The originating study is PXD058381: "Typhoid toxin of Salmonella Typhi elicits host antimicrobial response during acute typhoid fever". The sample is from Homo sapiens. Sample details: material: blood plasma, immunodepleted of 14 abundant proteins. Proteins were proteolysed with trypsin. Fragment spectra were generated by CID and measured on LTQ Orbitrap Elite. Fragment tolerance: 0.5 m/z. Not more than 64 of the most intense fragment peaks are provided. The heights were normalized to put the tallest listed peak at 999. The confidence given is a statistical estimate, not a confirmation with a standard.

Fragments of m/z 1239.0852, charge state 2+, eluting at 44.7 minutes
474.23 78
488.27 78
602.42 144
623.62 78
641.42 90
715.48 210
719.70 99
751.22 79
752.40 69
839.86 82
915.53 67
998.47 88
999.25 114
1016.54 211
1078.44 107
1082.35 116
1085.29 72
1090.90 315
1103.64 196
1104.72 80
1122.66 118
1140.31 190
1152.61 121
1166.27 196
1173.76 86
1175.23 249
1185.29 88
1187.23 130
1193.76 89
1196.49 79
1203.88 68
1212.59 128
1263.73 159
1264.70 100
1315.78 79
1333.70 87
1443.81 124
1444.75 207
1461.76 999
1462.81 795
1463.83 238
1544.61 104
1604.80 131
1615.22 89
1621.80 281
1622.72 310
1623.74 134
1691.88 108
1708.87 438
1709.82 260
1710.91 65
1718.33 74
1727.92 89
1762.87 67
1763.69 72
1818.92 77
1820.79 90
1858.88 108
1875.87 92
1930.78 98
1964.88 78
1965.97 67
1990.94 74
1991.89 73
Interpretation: PTVSQQQSC[Carbamidomethyl]PTC[Carbamidomethyl]STSLLNGHFK, very strong
Calculated monoisotopic mass: 2476.1475 Da
Error: +3.4 ppm
Backbone bonds with an ion: 14 of 21
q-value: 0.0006
Precursor neutral mass: 2476.156 Da
Order taken from the database: P1-T2, S4-Q5, P10-T11, S13-T14, S15-L16, G19-F21
Fragment annotation:
488.27	y4
602.42	y5
715.48	y6
915.53	y8
1103.64	y10
1263.73	y11
1461.76	y13
1621.80	y14
1708.87	y15
1964.88	y17
1090.90	y19 2+
1140.31	y20 2+
641.42	b6
1762.87	b16
1875.87	b17
1166.27	b21 2+
1443.81	y13-H2O
1604.80	y14-NH3
1691.88	y15-NH3
1818.92	y16-H2O
998.47	b9-H2O
1196.49	b11-H2O
1858.88	b17-NH3
1016.54	b9 or y9
1444.75	y13-NH3 or b13-NH3
1104.72	y10 isotope
1264.70	y11 isotope
1462.81	y13 isotope
1622.72	y14 isotope
1709.82	y15 isotope
1763.69	b16 isotope
1965.97	y17 isotope